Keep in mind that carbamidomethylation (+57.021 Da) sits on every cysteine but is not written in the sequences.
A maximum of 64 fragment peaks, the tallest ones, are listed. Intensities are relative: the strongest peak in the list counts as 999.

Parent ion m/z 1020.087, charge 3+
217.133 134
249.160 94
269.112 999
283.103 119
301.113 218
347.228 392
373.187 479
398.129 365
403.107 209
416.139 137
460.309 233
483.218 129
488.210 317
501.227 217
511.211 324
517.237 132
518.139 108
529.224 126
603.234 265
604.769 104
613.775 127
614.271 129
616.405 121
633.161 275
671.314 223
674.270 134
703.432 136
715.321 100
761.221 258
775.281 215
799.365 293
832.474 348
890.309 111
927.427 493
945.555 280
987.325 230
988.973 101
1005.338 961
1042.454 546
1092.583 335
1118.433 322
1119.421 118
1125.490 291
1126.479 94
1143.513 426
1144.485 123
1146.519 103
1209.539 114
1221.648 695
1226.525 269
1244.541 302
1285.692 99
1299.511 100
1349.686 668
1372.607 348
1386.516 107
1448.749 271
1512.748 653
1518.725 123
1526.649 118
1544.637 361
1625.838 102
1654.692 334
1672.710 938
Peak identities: 269.112 (y2) | 1386.516 (y12) | 373.187 (b3) | 517.237 (b5) | 671.314 (b7) | 799.365 (b9) | 927.427 (b10) | 1042.454 (b11) | 1143.513 (b12) | 1244.541 (b13) | 1372.607 (b14) | 1544.637 (b16) | 1672.710 (b17) | 1125.490 (b12-H2O) | 1126.479 (b12-NH3) | 1226.525 (b13-H2O) | 1526.649 (b16-H2O) | 1654.692 (b17-H2O) | 217.133 (a2) | 403.107 (DDGD internal) | 488.210 (DQPF internal) | 603.234 (PFQDD internal)
Best match: FPQSGPGGAQDTTQGDQPFQDDGDDDLYS
Certainty: 90%
Modifications: none
Calculated monoisotopic mass: 3057.2384 Da
Share of listed intensity explained: 44%
Bonds covered: 12 of 28
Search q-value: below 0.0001
Protein's organism: Nasonia vitripennis
Order taken from the database: F1-Q3, S4-G5, P6-G7, G8-A9, G15-D16, P18-L27, Y28-S29
Probably mixed in: EGNDLYQEM[Oxidation]IESGVISLK (2+, m/z 1020.99): 301.113 (b3) | 347.228 (y3) | 416.139 (b4) | 460.309 (y4) | 529.224 (b5) | 703.432 (y7) | 832.474 (y8) | 945.555 (y9) | 1349.686 (y12) | 1512.748 (y13) | 1625.838 (y14)

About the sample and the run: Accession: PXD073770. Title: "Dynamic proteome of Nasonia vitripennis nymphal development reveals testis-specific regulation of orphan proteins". The sample was prepared from Nasonia vitripennis. Protein digestion was performed with trypsin. Spectra were acquired on Q Exactive HF.